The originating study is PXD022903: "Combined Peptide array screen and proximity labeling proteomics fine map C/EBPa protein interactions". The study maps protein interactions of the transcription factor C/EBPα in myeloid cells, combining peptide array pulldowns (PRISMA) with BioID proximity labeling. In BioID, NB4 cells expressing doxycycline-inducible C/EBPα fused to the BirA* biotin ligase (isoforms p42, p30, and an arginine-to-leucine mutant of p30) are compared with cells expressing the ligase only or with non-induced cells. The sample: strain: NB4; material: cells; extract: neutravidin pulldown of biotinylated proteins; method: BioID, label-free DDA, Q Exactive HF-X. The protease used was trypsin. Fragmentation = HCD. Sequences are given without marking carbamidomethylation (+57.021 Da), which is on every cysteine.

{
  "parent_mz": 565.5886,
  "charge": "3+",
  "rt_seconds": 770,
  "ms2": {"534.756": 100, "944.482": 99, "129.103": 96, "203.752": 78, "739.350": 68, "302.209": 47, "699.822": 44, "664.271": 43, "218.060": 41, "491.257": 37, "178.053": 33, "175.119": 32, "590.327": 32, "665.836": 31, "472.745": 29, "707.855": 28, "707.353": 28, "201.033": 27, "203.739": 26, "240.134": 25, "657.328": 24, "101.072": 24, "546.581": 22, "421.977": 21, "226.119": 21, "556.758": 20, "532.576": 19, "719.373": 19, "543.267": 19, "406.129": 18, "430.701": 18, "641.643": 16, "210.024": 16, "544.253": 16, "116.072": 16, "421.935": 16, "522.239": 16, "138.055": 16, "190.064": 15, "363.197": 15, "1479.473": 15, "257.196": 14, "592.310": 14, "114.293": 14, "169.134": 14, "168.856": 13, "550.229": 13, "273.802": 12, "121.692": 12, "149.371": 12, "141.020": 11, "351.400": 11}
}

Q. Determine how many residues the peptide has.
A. The peptide has 14 residues.

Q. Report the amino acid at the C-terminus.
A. R, arginine.

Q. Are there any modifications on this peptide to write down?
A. The answer is yes: oxidation on M3.

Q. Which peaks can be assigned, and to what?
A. [(101.072, "imm Q"), (175.119, "y1"), (190.064, "a2"), (218.060, "b2"), (363.197, "y3"), (406.129, "int M[+15.9949]EE"), (472.745, "y8^2"), (491.257, "y4"), (544.253, "precursor-CH4SO^3"), (546.581, "y13^3"), (590.327, "y5"), (592.310, "y10-H2O^2"), (657.328, "y11-NH3^2"), (665.836, "y11^2"), (707.353, "y12-CH4SO^2"), (707.855, "y12-CH4SO^2 M+1"), (719.373, "y6"), (739.350, "y12^2"), (944.482, "y8")]

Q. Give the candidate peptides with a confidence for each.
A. {"GCM[+15.9949]EEKPQEVQTSR": "confident, 99%"}